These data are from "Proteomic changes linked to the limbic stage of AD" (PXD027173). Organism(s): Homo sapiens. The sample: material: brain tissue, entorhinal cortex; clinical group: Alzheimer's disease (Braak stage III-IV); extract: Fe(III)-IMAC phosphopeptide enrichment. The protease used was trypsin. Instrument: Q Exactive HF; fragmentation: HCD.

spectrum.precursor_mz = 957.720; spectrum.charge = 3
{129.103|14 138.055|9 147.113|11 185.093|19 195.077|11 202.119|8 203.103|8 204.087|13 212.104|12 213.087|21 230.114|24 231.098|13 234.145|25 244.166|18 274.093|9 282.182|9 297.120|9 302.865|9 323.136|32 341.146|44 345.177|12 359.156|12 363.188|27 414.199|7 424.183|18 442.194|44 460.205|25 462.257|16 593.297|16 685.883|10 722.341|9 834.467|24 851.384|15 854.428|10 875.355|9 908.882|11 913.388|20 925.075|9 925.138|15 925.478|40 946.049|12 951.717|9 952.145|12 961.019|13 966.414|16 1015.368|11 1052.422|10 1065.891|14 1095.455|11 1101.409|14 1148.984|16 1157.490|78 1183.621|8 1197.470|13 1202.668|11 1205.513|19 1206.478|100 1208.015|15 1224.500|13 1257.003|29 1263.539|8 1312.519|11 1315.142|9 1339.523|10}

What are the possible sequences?
ETQTPLATHQS(+79.97)EEDEEDEEMVESK
Est. probability: 95%

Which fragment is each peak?
mz,ion
147.113,y1
234.145,y2
363.188,y3
462.257,y4
593.297,y5
722.341,y6
851.384,y7
966.414,y8
1095.455,y9
1224.500,y10
1339.523,y11
1015.368,y16++
1065.891,y17++
1101.409,y18++
1206.478,y20++
1257.003,y21++
231.098,b2
359.156,b3
460.205,b4
129.103,y1-H2O
345.177,y3-H2O
1052.422,y18-H3PO4++
1157.490,y20-H3PO4++
1197.470,y20-H2O++
1208.015,y21-H3PO4++
1312.519,y22-NH3++
213.087,b2-H2O
341.146,b3-H2O
442.194,b4-H2O
203.103,a2
951.717,parent-H2O+++
202.119,int. TQ-CO
212.104,int. TQ-H2O
230.114,int. TQ
282.182,int. PLA

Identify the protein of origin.
Cytoplasmic dynein 1 intermediate chain 1 (DYNC1I1, O14576), residues 169 to 192.